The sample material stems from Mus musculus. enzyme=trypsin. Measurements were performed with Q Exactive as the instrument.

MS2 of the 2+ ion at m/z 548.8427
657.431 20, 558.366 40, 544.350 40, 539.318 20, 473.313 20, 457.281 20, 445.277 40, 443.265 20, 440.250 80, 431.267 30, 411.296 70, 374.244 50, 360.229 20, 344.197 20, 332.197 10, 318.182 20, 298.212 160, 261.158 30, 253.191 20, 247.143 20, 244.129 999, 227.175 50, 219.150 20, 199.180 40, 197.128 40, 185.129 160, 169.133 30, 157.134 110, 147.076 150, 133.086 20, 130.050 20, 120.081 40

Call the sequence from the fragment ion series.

The neutral mass is 1095.671 Da for the 2+ precursor at m/z 548.8427.

From a start of water plus a proton (19.018), the y ions read from the C-terminal end:
y1 147.076: +128.058 = Q
y2 244.129: +97.053 = P
y4 440.250: +196.121 = a gap (could be P + V, in either order)
y5 539.318: +99.068 = V
Going from the last y ion to the whole peptide (MH+): 557.36 = a gap (residues unknown)

Reading the b ions from the N-terminus, with a proton (1.007) as the start:
b2 185.129: +184.122 = a gap (could be A + L/I, in either order)
b3 298.212: +113.083 = L/I
b4 411.296: +113.084 = L/I
b5 558.366: +147.070 = F
b6 657.431: +99.065 = V

Partial sequence: <gap 184.122>LLFV<gap 196.121>PQ. L = Leu or Ile.

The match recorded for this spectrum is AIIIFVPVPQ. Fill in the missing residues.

184.122 = AI (calculated 184.121)
196.121 = PV (calculated 196.121)
Whole peptide: calculated 1095.669 Da, measured 1095.671.

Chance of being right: 99%
What each peak is: y2 244.129, b2 185.129, b3 298.212, y1 147.076, a2 157.134, y4 440.250, b4 411.296, int. II 227.175, int. IIF 374.244, imm F 120.081, int. VP 197.128, int. II-28 199.180, b5 558.366, int. VP-28 169.133, int. IF 261.158, y1-17 130.050, int. FV-28 219.150, int. FV 247.143, int. FVP 344.197, int. IFV 360.229, int. FVPV 443.265, int. IFVP 457.281, int. IIFV 473.313, y5 539.318, b6 657.431